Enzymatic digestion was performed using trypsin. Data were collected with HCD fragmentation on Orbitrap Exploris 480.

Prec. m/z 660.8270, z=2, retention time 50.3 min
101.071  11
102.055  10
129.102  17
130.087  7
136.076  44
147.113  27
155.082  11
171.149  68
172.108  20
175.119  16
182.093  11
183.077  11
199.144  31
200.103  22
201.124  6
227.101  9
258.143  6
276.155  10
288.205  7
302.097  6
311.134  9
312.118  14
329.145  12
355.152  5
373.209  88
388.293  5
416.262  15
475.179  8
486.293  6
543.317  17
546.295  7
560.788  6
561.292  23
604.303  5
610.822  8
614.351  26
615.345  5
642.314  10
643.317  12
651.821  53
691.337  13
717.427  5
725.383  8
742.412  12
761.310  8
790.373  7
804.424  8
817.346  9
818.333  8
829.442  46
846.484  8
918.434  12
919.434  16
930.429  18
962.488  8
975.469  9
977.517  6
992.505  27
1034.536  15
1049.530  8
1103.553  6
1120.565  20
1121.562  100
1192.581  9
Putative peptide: QAEYSQAGLPEK
Estimated probability: 99%
Not ruled out: none
Formula: C57H89N15O21; Theoretical neutral mass: 1319.6357 Da; Matched intensity: 55%
Peak labels: 101.071 is a1, 102.055 is E immonium, 129.102 is y1-H2O, 130.087 is y1-NH3, 136.076 is Y immonium, 147.113 is y1, 172.108 is a2, 182.093 is b2-H2O, 183.077 is b2-NH3, 200.103 is b2, 227.101 is internal PE, 258.143 is y2-H2O, 276.155 is y2, 311.134 is b3-H2O, 312.118 is b3-NH3, 329.145 is b3, 373.209 is y3, 475.179 is b4-NH3, 486.293 is y4, 543.317 is y5, 614.351 is y6, 651.821 is p-H2O²⁺, 725.383 is y7-NH3, 742.412 is y7, 761.310 is b7-NH3, 817.346 is b8-H2O, 818.333 is b8-NH3, 829.442 is y8, 930.429 is b9-H2O, 992.505 is y9, 1192.581 is y11
Further peaks fit a co-eluting peptide: LSASGTLSTAQER, charge 2, m/z 660.84; its peaks: 175.119 is y1, 201.124 is b2, 604.303 is y5, 691.337 is y6, 804.424 is y7, 962.488 is y9, 1120.565 is y11